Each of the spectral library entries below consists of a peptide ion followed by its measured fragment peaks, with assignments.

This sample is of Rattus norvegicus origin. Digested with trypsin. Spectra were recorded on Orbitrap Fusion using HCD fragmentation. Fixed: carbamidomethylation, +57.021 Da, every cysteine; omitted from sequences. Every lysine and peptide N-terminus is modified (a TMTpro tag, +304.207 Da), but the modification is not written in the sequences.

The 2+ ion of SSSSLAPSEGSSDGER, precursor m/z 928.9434
158.092 [797] (y1-NH3)
175.119 [3576] (y1)
230.170 [615]
233.180 [455]
305.214 [554] (cleaved tag)
326.146 [1103]
344.156 [409] (y3-NH3)
361.183 [9999] (y3)
364.251 [366] (a1)
392.246 [1374] (b1)
459.183 [282] (y4-NH3)
461.268 [378] (b2-H2O)
479.278 [640] (b2)
563.240 [285] (y5)
566.310 [846] (b3)
625.348 [605] (a4)
635.332 [903] (b4-H2O)
650.273 [341] (y6)
653.342 [2480] (b4)
660.247 [550]
707.295 [2468] (y7)
738.432 [1095] (a5)
748.417 [640] (b5-H2O)
766.426 [2337] (b5)
837.464 [2320] (b6)
1002.408 [349] (y10-H2O)
1020.422 [1977] (y10)
1091.458 [918] (y11)
1204.541 [323] (y12)
1291.577 [286] (y13)
1378.602 [447] (y14)
1465.633 [334] (y15)
1666.731 [371]
1678.727 [767]
1684.745 [669]
1695.742 [997]
1696.739 [1806]
1699.752 [815]
1701.761 [1317]
1702.760 [1584]
Probability correct: 0.99

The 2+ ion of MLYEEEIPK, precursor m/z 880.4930
120.081 [317]
124.087 [227]
136.076 [466] (immonium Y)
230.170 [1461]
232.177 [296]
233.180 [558]
241.082 [251] (int EE-H2O)
248.194 [214]
259.092 [319] (int EE)
293.113 [260] (int YE)
305.214 [2466] (cleaved tag)
319.209 [285]
323.224 [223]
360.256 [340]
388.134 [234] (int EEE)
388.287 [919]
408.260 [1673] (a1)
434.257 [327]
436.255 [5732] (b1)
451.320 [1857] (y1)
461.305 [228]
468.277 [326]
521.344 [713] (a2)
530.362 [240] (y2-H2O)
547.341 [271]
547.369 [297]
548.373 [9999] (y2)
549.339 [3315] (b2)
661.457 [571] (y3)
664.281 [227]
684.406 [721] (a3)
712.402 [1534] (b3)
727.811 [401]
727.847 [241]
841.445 [1748] (b4)
942.490 [441] (a5)
970.487 [1885] (b5)
1071.534 [665] (a6)
1099.530 [3681] (b6)
1212.611 [768] (b7)
Probability correct: 0.99

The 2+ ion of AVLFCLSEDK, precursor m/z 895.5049
120.081 [273] (immonium F)
230.170 [1665]
232.177 [669]
246.127 [259]
304.230 [437]
305.214 [2693] (cleaved tag)
308.106 [294] (int FC)
348.256 [2864] (a1)
375.247 [228]
376.251 [9999] (b1)
388.288 [905]
421.190 [514] (int LFC)
447.325 [1482] (a2)
451.320 [4948] (y1)
474.318 [241]
475.320 [7922] (b2)
560.409 [694] (a3)
566.347 [1331] (y2)
588.404 [4846] (b3)
677.379 [213] (y3-H2O)
695.390 [819] (y3)
707.477 [658] (a4)
735.472 [2387] (b4)
782.422 [1848] (y4)
804.494 [832]
867.508 [735]
917.578 [422]
980.593 [267] (a6)
1008.587 [761] (b6)
1055.536 [813] (y6)
1077.606 [215] (b7-H2O)
1095.618 [304] (b7)
1202.604 [801] (y7)
1315.687 [401] (y8)
1339.688 [439] (b9)
1485.791 [223]
1629.866 [627]
1632.873 [352]
1633.881 [508]
1634.880 [586]
Probability correct: 0.99

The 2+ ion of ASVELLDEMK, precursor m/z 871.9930
120.081 [1273]
136.076 [1448]
175.119 [2053]
213.087 [1049]
230.170 [6163]
233.180 [2003]
301.556 [2636]
305.214 [5785] (cleaved tag)
322.241 [1047]
323.225 [2038]
348.256 [3550] (a1)
376.251 [6068] (b1)
388.287 [2154]
419.257 [3034]
438.712 [1766]
451.320 [9999] (y1)
463.283 [5796] (b2)
474.231 [1732]
504.346 [1745]
532.340 [4564]
534.356 [1639] (a3)
544.340 [1902] (b3-H2O)
562.352 [2887] (b3)
582.361 [2040] (y2)
622.319 [1282]
645.425 [3162]
662.452 [1699]
691.394 [9283] (b4)
711.403 [3664] (y3)
723.560 [2630]
773.483 [3395]
804.477 [4900] (b5)
826.427 [2361] (y4)
917.560 [2364] (b6)
1032.590 [4583] (b7)
1161.629 [1745] (b8)
1582.838 [1112]
1586.857 [1022]
1587.859 [1314]
1588.863 [1468]
Probability correct: 0.99

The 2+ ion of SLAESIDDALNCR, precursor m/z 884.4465
120.081 [579]
136.076 [626]
158.092 [642] (y1-NH3)
175.119 [1225] (y1)
230.170 [1003]
233.181 [588]
275.081 [485] (int NC)
305.214 [825] (cleaved tag)
318.123 [1037] (y2-NH3)
335.149 [794] (y2)
364.251 [621] (a1)
392.246 [2680] (b1)
415.139 [602]
432.166 [1655] (y3-NH3)
449.193 [580] (y3)
451.320 [1421]
475.320 [511]
477.335 [518] (a2)
505.330 [1330] (b2)
538.352 [1096]
562.276 [593] (y4)
574.388 [644]
576.368 [1539] (b3)
633.314 [9999] (y5)
689.416 [671]
705.410 [1665] (b4)
748.340 [5073] (y6)
774.433 [643] (b5-H2O)
792.442 [987] (b5)
863.366 [483] (y7)
1063.484 [1471] (y9)
1135.579 [853] (b8)
1263.562 [546] (y11)
1376.642 [485] (y12)
1595.746 [627]
1607.747 [1052]
1608.754 [1158]
1610.756 [706]
1611.761 [1048]
1612.765 [1477]
Probability correct: 0.99